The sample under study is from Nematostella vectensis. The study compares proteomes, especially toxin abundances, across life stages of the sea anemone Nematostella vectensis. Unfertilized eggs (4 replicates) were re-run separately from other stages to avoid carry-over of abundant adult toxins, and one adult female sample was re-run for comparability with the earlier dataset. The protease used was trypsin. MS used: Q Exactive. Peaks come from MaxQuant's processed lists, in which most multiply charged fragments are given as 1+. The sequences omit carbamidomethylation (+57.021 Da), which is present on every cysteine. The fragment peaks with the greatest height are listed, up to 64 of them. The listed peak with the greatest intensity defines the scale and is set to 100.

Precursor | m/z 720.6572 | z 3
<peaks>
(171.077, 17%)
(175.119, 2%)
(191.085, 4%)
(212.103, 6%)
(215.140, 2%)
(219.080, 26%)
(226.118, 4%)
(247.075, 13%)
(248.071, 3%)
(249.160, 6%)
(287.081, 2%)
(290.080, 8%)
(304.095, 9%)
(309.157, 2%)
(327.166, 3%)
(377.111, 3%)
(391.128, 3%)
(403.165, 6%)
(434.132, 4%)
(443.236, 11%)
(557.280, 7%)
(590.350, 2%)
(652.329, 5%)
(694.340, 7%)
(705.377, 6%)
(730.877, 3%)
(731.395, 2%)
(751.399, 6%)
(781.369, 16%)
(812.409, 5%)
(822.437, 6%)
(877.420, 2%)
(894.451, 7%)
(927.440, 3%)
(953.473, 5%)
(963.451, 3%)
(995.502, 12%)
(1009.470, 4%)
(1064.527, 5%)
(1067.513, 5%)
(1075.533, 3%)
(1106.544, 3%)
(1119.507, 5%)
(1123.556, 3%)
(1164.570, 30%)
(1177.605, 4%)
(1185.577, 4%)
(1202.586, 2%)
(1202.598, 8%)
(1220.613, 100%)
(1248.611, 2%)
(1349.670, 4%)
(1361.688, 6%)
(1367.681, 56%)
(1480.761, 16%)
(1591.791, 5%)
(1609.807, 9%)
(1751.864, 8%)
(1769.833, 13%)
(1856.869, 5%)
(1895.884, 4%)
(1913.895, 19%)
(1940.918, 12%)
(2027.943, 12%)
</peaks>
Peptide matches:
1. DMGSCEIFPQTISHNPNGR (confidence 0.99)
Modifications: only the fixed ones
Molecular formula: C89H138N28O31S2
Monoisotopic mass: 2158.9524 Da
Protein match: Coatomer subunit beta' (NEMVEDRAFT_v1g239070, A7RL77)
Protein positions: 347-365
Species: Nematostella vectensis
Order not shown by the fragments: D1-M2, P16-G18
Marked peaks:
* 175.119 = y1
* 212.103 = int NP
* 215.140 = int TI
* 219.080 = a2
* 226.118 = int PQ
* 247.075 = b2
* 248.071 = int SC
* 290.080 = int CE
* 304.095 = b3
* 309.157 = int PQT-H2O
* 327.166 = int PQT
* 377.111 = int SCE
* 391.128 = b4
* 403.165 = int CEI
* 434.132 = int GSCE
* 443.236 = y4
* 557.280 = y5
* 694.340 = y6
* 781.369 = y7
* 877.420 = y8-NH3
* 894.451 = y8
* 995.502 = y9
* 1123.556 = y10
* 1202.598 = y11-H2O
* 1220.613 = y11
* 1349.670 = y12-H2O
* 1367.681 = y12
* 1480.761 = y13
* 1591.791 = y14-H2O
* 1609.807 = y14
* 1769.833 = y15
* 1856.869 = y16
* 1895.884 = y17-H2O
* 1913.895 = y17